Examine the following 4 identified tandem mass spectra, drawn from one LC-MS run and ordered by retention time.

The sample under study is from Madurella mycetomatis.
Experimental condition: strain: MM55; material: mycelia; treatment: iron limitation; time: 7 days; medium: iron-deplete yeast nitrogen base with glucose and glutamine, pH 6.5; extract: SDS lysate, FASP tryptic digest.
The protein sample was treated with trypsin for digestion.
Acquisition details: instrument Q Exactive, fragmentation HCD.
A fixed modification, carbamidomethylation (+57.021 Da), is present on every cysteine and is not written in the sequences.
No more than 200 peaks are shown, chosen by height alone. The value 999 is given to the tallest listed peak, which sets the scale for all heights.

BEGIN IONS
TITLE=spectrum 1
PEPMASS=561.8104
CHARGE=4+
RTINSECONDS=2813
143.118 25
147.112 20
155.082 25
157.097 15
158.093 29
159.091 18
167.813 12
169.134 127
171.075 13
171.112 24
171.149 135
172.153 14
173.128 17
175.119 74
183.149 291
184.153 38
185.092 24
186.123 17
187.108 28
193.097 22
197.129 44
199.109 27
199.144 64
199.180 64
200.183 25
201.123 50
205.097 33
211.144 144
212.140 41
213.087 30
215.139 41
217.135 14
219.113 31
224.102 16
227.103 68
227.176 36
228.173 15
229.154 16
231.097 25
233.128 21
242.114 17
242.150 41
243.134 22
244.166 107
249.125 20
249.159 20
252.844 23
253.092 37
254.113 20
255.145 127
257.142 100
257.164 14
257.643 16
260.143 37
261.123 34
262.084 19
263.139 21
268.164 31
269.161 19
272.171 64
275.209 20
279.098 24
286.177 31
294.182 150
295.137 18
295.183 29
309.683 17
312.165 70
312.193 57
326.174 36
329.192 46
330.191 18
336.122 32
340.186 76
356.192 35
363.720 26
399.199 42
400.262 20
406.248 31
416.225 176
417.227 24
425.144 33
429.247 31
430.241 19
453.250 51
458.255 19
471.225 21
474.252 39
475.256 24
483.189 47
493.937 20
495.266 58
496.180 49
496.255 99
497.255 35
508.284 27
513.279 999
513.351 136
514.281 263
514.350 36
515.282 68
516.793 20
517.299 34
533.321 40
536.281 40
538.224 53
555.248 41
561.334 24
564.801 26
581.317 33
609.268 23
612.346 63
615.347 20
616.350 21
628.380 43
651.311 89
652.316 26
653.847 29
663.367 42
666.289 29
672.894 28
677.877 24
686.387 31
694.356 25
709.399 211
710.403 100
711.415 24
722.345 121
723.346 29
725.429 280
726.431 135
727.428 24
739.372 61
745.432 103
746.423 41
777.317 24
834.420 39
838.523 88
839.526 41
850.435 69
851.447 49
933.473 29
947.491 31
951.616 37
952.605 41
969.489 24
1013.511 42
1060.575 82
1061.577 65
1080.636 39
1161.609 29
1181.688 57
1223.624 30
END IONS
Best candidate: LLGDHDAKPIPLTYPVPSGPR isolated at M+1 (prob. 99%)
Mods: none; Formula: C103H163N27O29; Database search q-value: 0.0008; Source protein: NADH-ubiquinone oxidoreductase 9.5 kDa subunit (MMYC01_210261, A0A175VPC0); Position in protein: 49-69; Order not shown by the fragments: G3-H5, P11-T13
Annotation:
internal LG-CO: 143.118
internal GP: 155.082
internal PS-CO: 157.097
y1-NH3: 158.093
internal PV-CO: 169.134
internal LG: 171.112
y1: 175.119
internal PI-CO: 183.149
internal PI-CO isotope: 184.153
internal PS: 185.092
internal PV: 197.129
a2: 199.180
internal PI: 211.144
internal LT: 215.139
internal PSG-H2O: 224.102
b2: 227.176
internal YP-CO: 233.128
internal PSG: 242.114
internal DH: 253.092
y2-NH3: 255.145
y5++: 257.142
y5++ isotope: 257.643
internal YP: 261.123
y2: 272.171
internal PVP: 294.182
internal PVP isotope: 295.183
y3-NH3: 312.165
internal PLT: 312.193
y3: 329.192
y4-NH3: 399.199
y4: 416.225
y4 isotope: 417.227
internal GDHD: 425.144
b9++: 474.252
internal PLTY: 475.256
y5-H2O: 495.266
y5-NH3: 496.255
y5-NH3 isotope: 497.255
a5: 508.284
y5: 513.279
y5 isotope: 514.281
y5 2nd isotope: 515.282
b5: 536.281
y6: 612.346
b6: 651.311
b6 isotope: 652.316
b13-NH3++: 677.877
b13++: 686.387
a7: 694.356
y7: 709.399
y7 isotope: 710.403
b7: 722.345
b7 isotope: 723.346
b8: 850.435
b9: 947.491
b10: 1060.575
b10 isotope: 1061.577

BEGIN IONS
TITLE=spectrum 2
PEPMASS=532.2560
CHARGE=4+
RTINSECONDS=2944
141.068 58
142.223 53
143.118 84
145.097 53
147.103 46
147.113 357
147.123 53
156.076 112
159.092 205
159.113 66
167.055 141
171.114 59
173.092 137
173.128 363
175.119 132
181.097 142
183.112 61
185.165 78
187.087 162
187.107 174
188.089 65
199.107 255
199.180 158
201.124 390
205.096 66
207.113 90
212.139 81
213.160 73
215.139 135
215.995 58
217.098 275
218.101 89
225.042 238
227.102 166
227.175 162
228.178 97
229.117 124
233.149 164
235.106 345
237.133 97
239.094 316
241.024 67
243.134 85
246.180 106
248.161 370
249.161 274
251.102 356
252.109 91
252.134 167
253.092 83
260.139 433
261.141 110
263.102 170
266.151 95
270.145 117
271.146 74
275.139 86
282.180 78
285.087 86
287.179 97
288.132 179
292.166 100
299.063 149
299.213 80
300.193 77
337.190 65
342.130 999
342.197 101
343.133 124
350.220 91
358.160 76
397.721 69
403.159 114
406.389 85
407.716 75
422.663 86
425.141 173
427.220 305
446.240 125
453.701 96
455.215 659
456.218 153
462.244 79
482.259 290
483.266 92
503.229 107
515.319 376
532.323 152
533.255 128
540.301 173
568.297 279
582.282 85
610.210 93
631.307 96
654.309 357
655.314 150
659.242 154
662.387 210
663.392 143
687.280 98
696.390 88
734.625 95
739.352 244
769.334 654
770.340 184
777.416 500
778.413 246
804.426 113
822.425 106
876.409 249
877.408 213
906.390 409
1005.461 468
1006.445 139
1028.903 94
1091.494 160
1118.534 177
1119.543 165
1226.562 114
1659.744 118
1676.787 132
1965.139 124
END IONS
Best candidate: FDYKPEDLIVHN[Deamidated]GDYATK (prob. 99%)
Mods: deamidation on N12; Formula: C97H140N22O32; Precursor error: -2.6 ppm; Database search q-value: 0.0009; Source protein: Formate dehydrogenase (MMYC01_209137, A0A175VRK1); Position in protein: 407-424; Order not shown by the fragments: F1-D2, Y3-L8, G13-D14, Y15-A16
Annotation:
y1: 147.113
a2: 235.106
y2: 248.161
b2: 263.102
internal PED: 342.130
internal PED isotope: 343.133
internal IVH: 350.220
internal EDL: 358.160
internal HN[Deamidated]GD: 425.141
y8++: 453.701
internal PEDL: 455.215
internal PEDL isotope: 456.218
y4: 482.259
y4 isotope: 483.266
y9++: 503.229
internal PEDLI: 568.297
y6: 654.309
y6 isotope: 655.314
y7: 769.334
y7 isotope: 770.340
y8: 906.390
y9: 1005.461
y10: 1118.534
y10 isotope: 1119.543

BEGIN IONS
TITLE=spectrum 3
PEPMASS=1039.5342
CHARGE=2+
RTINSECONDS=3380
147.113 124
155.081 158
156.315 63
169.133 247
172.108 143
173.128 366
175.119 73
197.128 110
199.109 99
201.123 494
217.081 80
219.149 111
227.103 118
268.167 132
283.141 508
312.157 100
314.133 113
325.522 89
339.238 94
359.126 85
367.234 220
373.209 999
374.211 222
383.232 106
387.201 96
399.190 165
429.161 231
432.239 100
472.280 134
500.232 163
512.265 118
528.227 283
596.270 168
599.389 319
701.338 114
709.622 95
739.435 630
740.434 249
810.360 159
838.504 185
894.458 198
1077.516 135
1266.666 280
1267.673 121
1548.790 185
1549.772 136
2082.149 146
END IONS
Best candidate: SLISEPGQPTDDVPGIVPEK (prob. 90%)
Mods: none; Formula: C91H148N22O33; Precursor error: -2.0 ppm; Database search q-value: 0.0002; Source protein: Arginine biosynthesis bifunctional protein ArgJ, mitochondrial (MMYC01_207976, A0A175VVU7); Position in protein: 380-399; Order not shown by the fragments: S1-L2, I3-E5, P6-Q8, P9-D12, P14-I16, P18-E19
Annotation:
y1: 147.113
internal PG: 155.081
internal VP-CO: 169.133
a2: 173.128
internal VP: 197.128
internal PT: 199.109
b2: 201.123
internal SE: 217.081
internal EP: 227.103
internal PGI: 268.167
internal PGQ: 283.141
internal DVP: 312.157
internal SEP: 314.133
internal VPGI: 367.234
y3: 373.209
y3 isotope: 374.211
b4-H2O: 383.232
internal PTDD: 429.161
y4: 472.280
internal PTDDV: 528.227
internal PGQPTD: 596.270
y7: 739.435
y7 isotope: 740.434
y8: 838.504
y12: 1266.666
y12 isotope: 1267.673
y15: 1548.790

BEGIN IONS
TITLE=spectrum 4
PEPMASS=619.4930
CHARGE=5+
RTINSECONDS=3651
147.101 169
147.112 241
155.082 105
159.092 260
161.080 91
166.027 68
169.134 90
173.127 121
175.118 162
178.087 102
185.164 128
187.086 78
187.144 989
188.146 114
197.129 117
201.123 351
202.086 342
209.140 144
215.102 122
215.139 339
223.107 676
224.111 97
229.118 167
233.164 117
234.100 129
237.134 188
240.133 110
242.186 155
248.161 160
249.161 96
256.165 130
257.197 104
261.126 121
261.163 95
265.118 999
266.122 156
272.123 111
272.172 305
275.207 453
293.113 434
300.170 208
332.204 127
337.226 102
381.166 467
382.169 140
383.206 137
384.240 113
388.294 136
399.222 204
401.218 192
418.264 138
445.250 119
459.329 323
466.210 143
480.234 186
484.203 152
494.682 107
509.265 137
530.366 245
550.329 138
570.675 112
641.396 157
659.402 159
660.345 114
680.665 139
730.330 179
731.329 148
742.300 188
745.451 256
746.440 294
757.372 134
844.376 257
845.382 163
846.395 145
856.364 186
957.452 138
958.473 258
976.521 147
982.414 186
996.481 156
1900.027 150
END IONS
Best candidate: YESYGWHVLTVEDGDHDLEGMEAAIKK isolated at M+1 (prob. 90%)
Mods: none; Formula: C137H202N34O46S; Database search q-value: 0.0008; Source protein: Transketolase (MMYC01_200365, A0A175WHS9); Position in protein: 208-234; Order not shown by the fragments: Y1-E2, S3-D13, G14-L18, E19-M21
Annotation:
y1: 147.112
imm. W: 159.092
internal AAI: 256.165
y2-H2O: 257.197
a2: 265.118
a2 isotope: 266.122
internal EAA: 272.123
y2: 275.207
b2: 293.113
internal GWH: 381.166
internal GWH isotope: 382.169
y3: 388.294
y4: 459.329
internal GWHV: 480.234
y5: 530.366
y6-H2O: 641.396
y6: 659.402
y14++: 757.372
y9: 976.521